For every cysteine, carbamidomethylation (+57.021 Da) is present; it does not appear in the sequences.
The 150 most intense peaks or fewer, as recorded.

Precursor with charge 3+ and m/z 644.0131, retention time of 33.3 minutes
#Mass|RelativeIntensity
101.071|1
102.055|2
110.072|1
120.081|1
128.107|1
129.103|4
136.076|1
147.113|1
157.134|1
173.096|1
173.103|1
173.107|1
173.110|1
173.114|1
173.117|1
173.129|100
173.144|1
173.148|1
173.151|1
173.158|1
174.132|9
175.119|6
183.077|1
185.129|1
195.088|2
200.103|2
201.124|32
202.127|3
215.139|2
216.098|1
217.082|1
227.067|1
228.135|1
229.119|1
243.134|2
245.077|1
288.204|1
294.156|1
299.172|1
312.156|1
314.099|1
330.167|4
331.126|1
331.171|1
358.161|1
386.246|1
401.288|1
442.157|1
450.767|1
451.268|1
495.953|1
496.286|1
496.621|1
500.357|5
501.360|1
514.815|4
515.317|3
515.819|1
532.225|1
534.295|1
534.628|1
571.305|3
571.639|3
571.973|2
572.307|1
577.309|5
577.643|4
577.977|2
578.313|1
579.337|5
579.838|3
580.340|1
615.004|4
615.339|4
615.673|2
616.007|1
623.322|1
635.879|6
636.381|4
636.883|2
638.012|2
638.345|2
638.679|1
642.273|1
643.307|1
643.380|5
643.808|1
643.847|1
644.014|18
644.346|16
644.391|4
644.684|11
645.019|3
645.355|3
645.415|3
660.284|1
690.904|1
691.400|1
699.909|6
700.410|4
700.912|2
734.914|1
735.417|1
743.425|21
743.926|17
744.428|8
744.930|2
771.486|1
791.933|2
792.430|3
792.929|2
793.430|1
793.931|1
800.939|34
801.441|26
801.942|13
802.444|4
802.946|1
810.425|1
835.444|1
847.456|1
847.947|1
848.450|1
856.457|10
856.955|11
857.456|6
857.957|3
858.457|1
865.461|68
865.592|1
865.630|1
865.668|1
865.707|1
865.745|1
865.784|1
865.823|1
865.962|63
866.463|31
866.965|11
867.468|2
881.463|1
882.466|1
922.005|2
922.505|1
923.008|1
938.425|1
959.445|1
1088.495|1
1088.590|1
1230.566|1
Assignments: 101.071 imm(Q) | 102.055 imm(E) | 173.129 a2 | 175.119 y1 | 201.124 b2 | 202.127 b2 iso1 | 215.139 int LE-CO | 216.098 int SQ | 217.082 int ED-CO | 227.067 int ED-H2O | 243.134 int LE | 245.077 int ED | 288.204 y2 | 312.156 b3-H2O | 330.167 b3 | 331.126 int DSQ | 331.171 b3 iso1 | 358.161 int LED | 386.246 y6++ | 401.288 y3 | 450.767 y7++ | 451.268 y7++ iso1 | 500.357 y4 | 501.360 y4 iso1 | 514.815 y8++ | 515.317 y8++ iso1 | 515.819 y8++ iso2 | 532.225 b5 | 534.295 y13+++ | 534.628 y13+++ iso1 | 577.309 y14+++ | 577.643 y14+++ iso1 | 577.977 y14+++ iso2 | 578.313 y14+++ iso3 | 579.337 y9++ | 579.838 y9++ iso1 | 580.340 y9++ iso2 | 615.004 y15+++ | 615.339 y15+++ iso1 | 615.673 y15+++ iso2 | 616.007 y15+++ iso3 | 635.879 y10++ | 636.381 y10++ iso1 | 636.883 y10++ iso2 | 638.012 parent-H2O+++ | 638.345 parent-H2O+++ iso1 | 638.679 parent-H2O+++ iso2 | 642.273 b6-H2O | 644.014 parent+++ | 644.346 parent+++ iso1 | 644.684 parent+++ iso2 | 645.019 parent+++ iso3 | 660.284 b6 | 690.904 y11-H2O++ | 691.400 y11-NH3++ | 699.909 y11++ | 700.410 y11++ iso1 | 700.912 y11++ iso2 | 734.914 y12-NH3++ | 735.417 y12-NH3++ iso1 | 743.425 y12++ | 743.926 y12++ iso1 | 744.428 y12++ iso2 | 744.930 y12++ iso3 | 771.486 y6 | 791.933 y13-H2O++ | 792.430 y13-NH3++ | 792.929 y13-NH3++ iso1 | 793.430 y13-NH3++ iso2 | 793.931 y13-NH3++ iso3 | 800.939 y13++ | 801.441 y13++ iso1 | 801.942 y13++ iso2 | 802.444 y13++ iso3 | 856.457 y14-H2O++ | 856.955 y14-H2O++ iso1 | 857.456 y14-H2O++ iso2 | 857.957 y14-H2O++ iso3 | 865.461 y14++ | 922.005 y15++ | 922.505 y15++ iso1 | 923.008 y15++ iso2
Peptide: SLEDSQIEKERDVILR, probability 99%
Chemical formula: C81H140N24O30; Monoisotopic mass: 1929.0167 Da; Matched intensity: 74%; Bond coverage: 14 of 15; Source protein: Cytochrome b-c1 complex subunit 1, mitochondrial (UQCRC1, P31930); Protein's organism: Homo sapiens; Order not fixed by the main ion series: R11-D12

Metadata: The specimen is from Homo sapiens. Sample details: clinical group: histologically normal; time: adult; material: B cells; extract: basic reversed-phase peptide fractionation; method: basic reversed-phase fractionation, LTQ Orbitrap Velos; fraction: 17. Precursor fragmentation: HCD.